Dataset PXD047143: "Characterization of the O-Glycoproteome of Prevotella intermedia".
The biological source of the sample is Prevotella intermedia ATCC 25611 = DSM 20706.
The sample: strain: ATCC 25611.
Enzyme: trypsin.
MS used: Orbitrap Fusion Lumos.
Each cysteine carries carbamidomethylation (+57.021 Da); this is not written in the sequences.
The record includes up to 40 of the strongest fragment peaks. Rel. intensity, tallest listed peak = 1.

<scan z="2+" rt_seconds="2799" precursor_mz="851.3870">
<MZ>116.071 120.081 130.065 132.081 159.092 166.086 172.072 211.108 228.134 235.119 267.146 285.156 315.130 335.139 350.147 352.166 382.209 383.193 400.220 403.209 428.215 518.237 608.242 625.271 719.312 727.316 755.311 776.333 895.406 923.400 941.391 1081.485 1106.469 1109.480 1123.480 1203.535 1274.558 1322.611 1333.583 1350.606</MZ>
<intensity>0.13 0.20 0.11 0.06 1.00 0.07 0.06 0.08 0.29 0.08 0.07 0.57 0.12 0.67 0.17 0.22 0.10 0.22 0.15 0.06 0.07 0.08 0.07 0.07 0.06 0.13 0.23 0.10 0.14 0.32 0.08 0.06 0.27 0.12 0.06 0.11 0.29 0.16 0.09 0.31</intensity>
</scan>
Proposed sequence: LNGE(me)PAPHDNSGFWF, fairly confident
Mods: methylation on E4
Theoretical neutral mass: 1700.7583 Da
Intensity explained: 64%
Order not fixed by the main ion series: L1-N2, P5-A6, P7-G12
Interpreted peaks: 120.081 -> Imm-F, 159.092 -> Imm-W, 166.086 -> y1, 172.072 -> int(NG), 211.108 -> b2-NH3, 228.134 -> b2, 235.119 -> int(PH), 267.146 -> b3-H2O, 285.156 -> b3, 315.130 -> int(NGE(me)), 350.147 -> int(PHD), 352.166 -> y2, 400.220 -> a4, 403.209 -> int(PAPH), 428.215 -> b4, 518.237 -> int(PAPHD), 608.242 -> int(PHDNSG), 625.271 -> y5-H2O, 1106.469 -> y9, 1203.535 -> b12, 1274.558 -> y11, 1322.611 -> a13, 1333.583 -> b13-NH3, 1350.606 -> b13